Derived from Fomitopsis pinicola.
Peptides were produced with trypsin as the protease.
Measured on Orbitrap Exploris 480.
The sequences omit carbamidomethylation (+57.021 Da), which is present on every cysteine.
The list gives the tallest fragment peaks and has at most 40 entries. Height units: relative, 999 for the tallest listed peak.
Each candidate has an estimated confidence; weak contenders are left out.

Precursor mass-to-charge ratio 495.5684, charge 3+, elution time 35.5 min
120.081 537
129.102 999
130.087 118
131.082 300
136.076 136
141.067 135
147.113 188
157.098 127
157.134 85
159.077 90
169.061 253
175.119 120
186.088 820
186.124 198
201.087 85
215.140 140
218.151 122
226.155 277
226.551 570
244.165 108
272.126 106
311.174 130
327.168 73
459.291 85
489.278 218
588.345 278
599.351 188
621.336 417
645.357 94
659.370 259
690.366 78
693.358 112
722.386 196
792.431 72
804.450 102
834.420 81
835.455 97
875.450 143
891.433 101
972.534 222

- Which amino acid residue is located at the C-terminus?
  Lysine, written K.

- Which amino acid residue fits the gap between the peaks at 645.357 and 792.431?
  The separation is 147.074, consistent with phenylalanine (F) at residue mass 147.068.

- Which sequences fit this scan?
  SAEEEFFSEGKPK
P(correct): 99%

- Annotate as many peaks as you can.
  120.081 → imm F
129.102 → y1-H2O
130.087 → y1-NH3
131.082 → a2
141.067 → b2-H2O
147.113 → y1
159.077 → b2
226.155 → y2-H2O
244.165 → y2
645.357 → y6
792.431 → y7

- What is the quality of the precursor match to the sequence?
  The expected m/z is 495.5683, making the error +0.2 ppm.